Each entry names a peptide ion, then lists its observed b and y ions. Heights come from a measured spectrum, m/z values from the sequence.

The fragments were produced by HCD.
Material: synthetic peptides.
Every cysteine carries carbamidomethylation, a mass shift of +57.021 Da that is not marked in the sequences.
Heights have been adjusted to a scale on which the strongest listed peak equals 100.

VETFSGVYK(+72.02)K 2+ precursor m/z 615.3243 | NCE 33
(147.113, 100) [y1]
(229.118, 81) [b2]
(330.166, 24) [b3]
(347.229, 64) [y2]
(510.292, 63) [y3]
(609.361, 9) [y4]
(666.382, 42) [y5]
(753.414, 97) [y6]
(883.420, 13) [b8]
(900.483, 38) [y7]
(1001.530, 75) [y8]
(1130.573, 15) [y9]

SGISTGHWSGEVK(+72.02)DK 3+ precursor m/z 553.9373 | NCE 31
(145.061, 22) [b2]
(147.113, 11) [y1]
(231.632, 1) [y3++]
(258.145, 12) [b3]
(262.140, 23) [y2]
(281.166, 1) [y4++]
(345.177, 4) [b4]
(446.225, 1) [b5]
(457.212, 1) [b9++]
(462.256, 18) [y3]
(510.753, 1) [y8++]
(561.324, 10) [y4]
(579.283, 19) [y9++]
(607.794, 10) [y10++]
(640.305, 1) [b7]
(658.318, 22) [y11++]
(690.367, 5) [y5]
(701.833, 100) [y12++]
(747.388, 18) [y6]
(758.376, 10) [y13++]
(786.886, 10) [y14++]
(834.420, 32) [y7]
(913.416, 2) [b9]
(1020.500, 29) [y8]
(1099.480, 1) [b11]
(1157.559, 2) [y9]
(1198.549, 1) [b12]
(1214.580, 1) [y10]
(1315.628, 1) [y11]
(1402.660, 1) [y12]

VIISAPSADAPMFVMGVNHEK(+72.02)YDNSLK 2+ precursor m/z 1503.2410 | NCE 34
(147.113, 7) [y1]
(213.160, 100) [b2]
(260.197, 9) [y2]
(326.244, 24) [b3]
(347.229, 10) [y3]
(413.276, 18) [b4]
(461.272, 36) [y4]
(484.313, 14) [b5]
(576.299, 14) [y5]
(739.362, 19) [y6]
(939.478, 22) [y7]
(1040.995, 15) [y17++]
(1068.521, 26) [y8]
(1205.580, 19) [y9]
(1261.588, 11) [y22++]
(1297.107, 6) [y23++]
(1319.623, 32) [y10]
(1475.713, 35) [y12]
(1606.753, 33) [y13]
(1705.821, 11) [y14]
(1852.890, 9) [y15]

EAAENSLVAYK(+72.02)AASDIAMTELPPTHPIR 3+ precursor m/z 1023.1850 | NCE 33
(175.119, 7) [y1]
(201.087, 19) [b2]
(272.124, 7) [b3]
(288.203, 1) [y2]
(360.711, 2) [y6++]
(385.256, 18) [y3]
(401.167, 3) [b4]
(409.238, 10) [y7++]
(465.780, 1) [y8++]
(515.210, 1) [b5]
(522.315, 5) [y4]
(580.825, 1) [y10++]
(602.242, 3) [b6]
(623.362, 2) [y5]
(660.328, 1) [b12++]
(715.326, 2) [b7]
(720.415, 10) [y6]
(739.362, 1) [b14++]
(814.394, 4) [b8]
(817.468, 100) [y7]
(839.435, 1) [y15++]
(874.954, 1) [y16++]
(885.431, 2) [b9]
(910.472, 2) [y17++]
(930.552, 17) [y8]
(1010.530, 3) [y18++]
(1048.495, 2) [b10]
(1059.595, 13) [y9]
(1092.062, 3) [y19++]
(1127.580, 5) [y20++]
(1160.642, 25) [y10]
(1177.115, 4) [y21++]
(1233.657, 1) [y22++]
(1248.611, 1) [b11]
(1291.683, 15) [y11]
(1362.720, 23) [y12]
(1390.676, 1) [b26++]
(1390.685, 1) [b13]
(1475.804, 6) [y13]
(1590.831, 5) [y14]
(1677.863, 7) [y15]
(1748.900, 7) [y16]
(1819.937, 8) [y17]

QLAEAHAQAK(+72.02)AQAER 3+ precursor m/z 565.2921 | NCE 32
(175.119, 30) [y1]
(242.150, 4) [b2]
(252.132, 3) [y4++]
(287.651, 1) [y5++]
(304.162, 7) [y2]
(375.199, 26) [y3]
(442.230, 20) [b4]
(503.257, 30) [y4]
(574.294, 100) [y5]
(591.305, 18) [y10++]
(626.823, 9) [y11++]
(721.363, 9) [b7]
(726.863, 25) [y13++]
(774.410, 42) [y6]
(783.405, 5) [y14++]
(845.448, 55) [y7]
(920.458, 49) [b9]
(973.506, 18) [y8]
(1044.543, 35) [y9]
(1181.602, 2) [y10]

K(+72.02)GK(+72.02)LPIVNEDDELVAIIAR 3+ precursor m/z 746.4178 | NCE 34
(175.119, 63) [y1]
(246.156, 22) [y2]
(258.145, 13) [b2]
(334.703, 14) [b5++]
(359.240, 25) [y3]
(391.245, 8) [b6++]
(458.261, 94) [b3]
(472.324, 34) [y4]
(543.361, 100) [y5]
(571.345, 76) [b4]
(642.430, 95) [y6]
(668.398, 21) [b5]
(755.514, 48) [y7]
(781.482, 43) [b6]
(880.550, 23) [b7]
(884.556, 27) [y8]
(999.583, 33) [y9]
(1114.610, 62) [y10]
(1243.653, 22) [y11]
(1357.696, 32) [y12]
(1456.764, 13) [y13]

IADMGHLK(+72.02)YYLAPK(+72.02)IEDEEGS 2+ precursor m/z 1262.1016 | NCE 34
(163.071, 17) [y2]
(625.276, 100) [b6]
(738.360, 69) [b7]
(938.476, 63) [b8]
(1101.540, 63) [b9]
(1264.603, 41) [b10]
(1377.687, 37) [b11]
(1448.724, 29) [b12]

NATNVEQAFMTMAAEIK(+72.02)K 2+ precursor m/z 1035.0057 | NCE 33
(147.113, 100) [y1]
(186.087, 62) [b2]
(287.135, 30) [b3]
(347.229, 86) [y2]
(401.178, 17) [b4]
(460.313, 40) [y3]
(500.246, 32) [b5]
(589.356, 26) [y4]
(660.393, 23) [y5]
(731.430, 28) [y6]
(757.348, 22) [b7]
(963.518, 23) [y8]
(1094.558, 55) [y9]
(1241.627, 44) [y10]
(1312.664, 29) [y11]

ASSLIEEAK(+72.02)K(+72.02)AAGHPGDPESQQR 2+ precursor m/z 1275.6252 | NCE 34
(175.119, 10) [y1]
(246.108, 4) [b3]
(359.193, 9) [b4]
(472.277, 7) [b5]
(518.268, 11) [y4]
(744.363, 100) [y6]
(801.399, 5) [b8]
(1013.465, 44) [y9]
(1150.524, 11) [y10]
(1207.545, 12) [y11]
(1278.582, 10) [y12]
(1349.619, 13) [y13]
(1537.786, 7) [b14]

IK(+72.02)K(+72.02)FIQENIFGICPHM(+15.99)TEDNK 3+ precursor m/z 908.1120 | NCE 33
(147.113, 11) [y1]
(261.156, 53) [y2]
(314.207, 100) [b2]
(376.183, 8) [y3]
(387.742, 5) [b5++]
(445.687, 5) [y7++]
(451.771, 6) [b6++]
(494.214, 7) [y8++]
(505.225, 6) [y4]
(514.324, 86) [b3]
(516.292, 7) [b7++]
(606.273, 17) [y5]
(661.392, 32) [b4]
(753.308, 16) [y6]
(774.476, 16) [b5]
(890.367, 19) [y7]
(987.420, 49) [y8]
(1031.577, 9) [b7]
(1145.620, 16) [b8]
(1317.556, 6) [y11]